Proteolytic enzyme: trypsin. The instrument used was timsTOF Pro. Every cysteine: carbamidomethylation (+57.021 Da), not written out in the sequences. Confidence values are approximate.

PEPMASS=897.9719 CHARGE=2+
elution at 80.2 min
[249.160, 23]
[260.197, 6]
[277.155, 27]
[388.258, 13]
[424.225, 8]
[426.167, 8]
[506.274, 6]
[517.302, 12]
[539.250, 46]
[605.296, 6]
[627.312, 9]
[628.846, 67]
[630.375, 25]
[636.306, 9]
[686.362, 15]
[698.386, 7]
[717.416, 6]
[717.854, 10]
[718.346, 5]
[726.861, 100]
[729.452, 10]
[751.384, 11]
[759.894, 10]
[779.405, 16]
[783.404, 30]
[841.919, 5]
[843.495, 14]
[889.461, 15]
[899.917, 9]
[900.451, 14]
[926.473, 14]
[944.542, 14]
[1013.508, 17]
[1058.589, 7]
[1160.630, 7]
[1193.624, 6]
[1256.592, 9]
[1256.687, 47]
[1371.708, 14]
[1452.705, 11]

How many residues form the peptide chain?
Peptide length = 15 residues.

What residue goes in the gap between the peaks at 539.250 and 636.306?
The distance between the peaks is 97.056, which fits the residue mass of proline (P), 97.053.

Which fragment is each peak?
260.20 = y2; 388.26 = y3; 517.30 = y4; 729.45 = y6; 843.50 = y7; 944.54 = y8; 1058.59 = y9; 1256.69 = y11; 628.85 = y11++; 1371.71 = y12; 686.36 = y12++; 759.89 = y13++; 277.16 = b2; 424.23 = b3; 539.25 = b4; 636.31 = b5; 751.38 = y13-NH3++; 249.16 = a2; 889.46 = precursor-NH3++; 426.17 = YFD internal; 627.31 = PTNTNV internal

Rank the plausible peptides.
LYFDPTNTNVLEQLK, almost certain

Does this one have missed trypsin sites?
None were missed.

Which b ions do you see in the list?
b2, b3, b4 and b5.

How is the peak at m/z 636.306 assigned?
Peak m/z 636.306 -> b5: the first 5 residues (LYFDP), charge 1+.